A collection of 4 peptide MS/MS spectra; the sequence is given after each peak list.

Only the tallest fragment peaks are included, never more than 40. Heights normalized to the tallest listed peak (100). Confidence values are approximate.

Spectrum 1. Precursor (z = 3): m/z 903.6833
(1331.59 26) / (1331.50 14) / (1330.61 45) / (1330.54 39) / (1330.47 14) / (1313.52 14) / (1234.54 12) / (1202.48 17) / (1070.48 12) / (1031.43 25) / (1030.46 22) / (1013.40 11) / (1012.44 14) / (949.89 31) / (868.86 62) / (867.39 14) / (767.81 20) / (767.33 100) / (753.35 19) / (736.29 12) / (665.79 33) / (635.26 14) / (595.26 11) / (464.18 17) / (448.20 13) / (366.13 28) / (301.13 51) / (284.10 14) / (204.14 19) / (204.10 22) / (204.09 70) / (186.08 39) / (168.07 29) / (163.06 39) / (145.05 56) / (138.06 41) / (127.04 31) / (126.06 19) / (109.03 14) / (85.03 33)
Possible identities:
  YHYN[+1378.4757]GTFEDGK	90%
Chemical formula: C112H165N17O60
Monoisotopic mass: 2708.0383 Da
Precursor error: -3.8 ppm
Share of listed intensity explained: 49%
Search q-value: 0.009
Neutral mass: 2708.028 Da
Stretches of unproven order: Y1-H2, D9-K11
Interpreted peaks:
  138.06 ox HexNAc fragment
  168.07 ox HexNAc-2H2O
  204.09 ox HexNAc
  301.13 b2
  448.20 y4
  464.18 b3
  635.26 b5
  665.79 Y0^2+
  736.29 b6
  753.35 y7
  767.33 Y1^2+
  867.39 y8
  868.86 Y2^2+
  949.89 Y3^2+
  1012.44 b8
  1030.46 y9

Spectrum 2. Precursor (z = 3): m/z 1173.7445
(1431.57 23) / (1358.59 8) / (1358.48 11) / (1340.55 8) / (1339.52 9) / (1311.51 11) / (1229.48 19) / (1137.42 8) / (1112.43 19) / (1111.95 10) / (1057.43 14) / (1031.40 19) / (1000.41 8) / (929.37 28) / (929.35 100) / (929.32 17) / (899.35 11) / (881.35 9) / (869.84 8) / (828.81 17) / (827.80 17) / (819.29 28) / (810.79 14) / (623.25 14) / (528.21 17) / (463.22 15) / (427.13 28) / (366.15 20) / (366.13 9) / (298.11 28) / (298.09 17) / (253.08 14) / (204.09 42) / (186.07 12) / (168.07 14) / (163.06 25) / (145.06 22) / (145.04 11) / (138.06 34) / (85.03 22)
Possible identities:
  C[+57.0215]HEGNGTFEC[+57.0215]GAC[+57.0215]R, glycosylated (about 1865 Da of glycan, composition uncertain)	90%
Neutral mass: 3518.212 Da
Interpreted peaks:
  138.06 ox HexNAc fragment
  168.07 ox HexNAc-2H2O
  186.07 ox HexNAc-H2O
  204.09 ox HexNAc
  298.09 b2
  427.13 b3
  827.80 Y0^2+
  881.35 y7-H2O
  899.35 y7
  929.35 Y1^2+
  1000.41 y8
  1057.43 y9
  1339.52 y12-H2O

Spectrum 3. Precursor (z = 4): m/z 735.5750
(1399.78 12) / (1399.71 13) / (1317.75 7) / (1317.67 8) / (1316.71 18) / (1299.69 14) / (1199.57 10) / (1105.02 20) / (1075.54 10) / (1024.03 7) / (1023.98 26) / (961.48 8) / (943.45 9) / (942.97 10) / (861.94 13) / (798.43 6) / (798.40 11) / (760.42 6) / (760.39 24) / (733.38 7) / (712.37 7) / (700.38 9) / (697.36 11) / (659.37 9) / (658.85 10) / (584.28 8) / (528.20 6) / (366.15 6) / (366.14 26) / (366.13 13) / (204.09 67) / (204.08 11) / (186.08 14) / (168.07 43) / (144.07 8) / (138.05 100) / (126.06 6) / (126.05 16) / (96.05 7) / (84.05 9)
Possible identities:
  KLN[+1622.5816]YTLSQGHR	90%
Chemical formula: C119H195N23O62
Monoisotopic mass: 2938.2813 Da
Precursor error: -3.5 ppm
Share of listed intensity explained: 68%
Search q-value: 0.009
Neutral mass: 2938.271 Da
Stretches of unproven order: K1-L2, T5-L6, S7-R11
Interpreted peaks:
  84.05 immonium Q-NH3
  138.05 ox HexNAc fragment
  144.07 ox HexNAc fragment
  168.07 ox HexNAc-2H2O
  186.08 ox HexNAc-H2O
  204.09 ox HexNAc
  366.14 ox HexHexNAc
  528.20 ox Hex2HexNAc
  584.28 y5
  658.85 Y0^2+
  760.39 Y1^2+
  798.43 y7
  861.94 Y2^2+
  942.97 Y3^2+
  961.48 y8
  1023.98 Y4^2+
  1075.54 y9
  1105.02 Y5^2+
  1316.71 Y0

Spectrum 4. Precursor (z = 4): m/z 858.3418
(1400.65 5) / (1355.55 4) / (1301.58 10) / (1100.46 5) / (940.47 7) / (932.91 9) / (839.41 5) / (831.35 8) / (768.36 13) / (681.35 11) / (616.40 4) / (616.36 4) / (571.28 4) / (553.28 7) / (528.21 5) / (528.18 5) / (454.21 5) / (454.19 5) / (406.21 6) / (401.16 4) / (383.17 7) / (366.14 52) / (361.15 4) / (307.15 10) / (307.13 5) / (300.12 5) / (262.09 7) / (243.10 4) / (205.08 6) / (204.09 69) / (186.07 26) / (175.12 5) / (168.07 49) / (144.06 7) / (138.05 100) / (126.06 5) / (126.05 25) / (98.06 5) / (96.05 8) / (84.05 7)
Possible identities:
  TC[+57.0215]VSNC[+57.0215]TASQFVC[+57.0215]K, glycosylated (about 1769 Da of glycan, composition uncertain)	90%
Neutral mass: 3429.338 Da
Interpreted peaks:
  84.05 immonium Q-NH3
  138.05 ox HexNAc fragment
  144.06 ox HexNAc fragment
  168.07 ox HexNAc-2H2O
  186.07 ox HexNAc-H2O
  204.09 ox HexNAc
  262.09 b2
  361.15 b3
  366.14 ox HexHexNAc
  406.21 y3
  553.28 y4
  681.35 y5
  768.36 y6
  831.35 Y0^2+
  839.41 y7
  932.91 Y1^2+
  1301.58 y11
  1355.55 b12
  1400.65 y12

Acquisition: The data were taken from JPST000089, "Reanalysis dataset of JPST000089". Organism: Homo sapiens. Cleavage enzyme: trypsin. Measurements were performed with TripleTOF 5600 as the instrument.